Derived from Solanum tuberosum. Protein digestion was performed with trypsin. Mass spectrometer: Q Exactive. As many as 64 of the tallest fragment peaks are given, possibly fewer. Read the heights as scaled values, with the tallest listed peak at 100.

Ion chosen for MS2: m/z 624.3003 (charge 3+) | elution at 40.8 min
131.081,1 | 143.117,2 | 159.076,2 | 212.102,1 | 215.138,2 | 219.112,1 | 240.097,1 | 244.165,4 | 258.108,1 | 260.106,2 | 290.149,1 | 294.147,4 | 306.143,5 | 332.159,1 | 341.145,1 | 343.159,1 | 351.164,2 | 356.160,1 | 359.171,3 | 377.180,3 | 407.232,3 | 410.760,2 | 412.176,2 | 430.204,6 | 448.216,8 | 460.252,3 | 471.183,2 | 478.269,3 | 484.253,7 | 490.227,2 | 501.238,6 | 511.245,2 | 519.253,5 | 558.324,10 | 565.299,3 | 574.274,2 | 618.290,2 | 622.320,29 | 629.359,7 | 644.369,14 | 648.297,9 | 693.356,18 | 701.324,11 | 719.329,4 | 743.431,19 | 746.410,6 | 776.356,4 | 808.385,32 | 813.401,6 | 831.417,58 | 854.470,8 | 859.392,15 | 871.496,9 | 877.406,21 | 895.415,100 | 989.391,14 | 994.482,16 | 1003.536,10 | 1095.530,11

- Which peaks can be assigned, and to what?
  y2 +M(+15.99)K 294.147, y3 +I 407.232, y4 +A 478.269, y5 +S 565.299, y6 +G 622.320, y7 +A 693.356, y8 +N(+0.98) 808.385, y9 +S 895.415, y10 +V 994.482, y11 +T 1095.530, b2 +SA 159.076, b3 +F 306.143, b4 +A 377.180, b5 +A 448.216, b6 +A 519.253, b7 +E 648.297, b8 +Q 776.356, b9 +T 877.406, y6-CH4SO 558.324, y7-CH4SO 629.359, y9-CH4SO 831.417, b4-H2O 359.171, b5-H2O 430.204, b6-H2O 501.238, b9-H2O 859.392, a2 131.081, p-H2O 3+ 618.290, internal-AF 219.112, internal-EQ-H2O 240.097, internal-EQ 258.108, internal-AFA 290.149, internal-AAAE 343.159

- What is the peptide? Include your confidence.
  SAFAAAEQTVSN(+0.98)AGSAIM(+15.99)K (confidence 99%)

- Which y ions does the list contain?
  y2, y3, y4, y5, y6, y7, y8, y9, y10 and y11.

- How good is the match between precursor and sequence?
  That is an error of +0.7 ppm, since the calculated m/z is 624.2999.

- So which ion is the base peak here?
  The m/z 895.415 peak is y9, meaning the last 9 residues (SNAGSAIMK), charge 1+.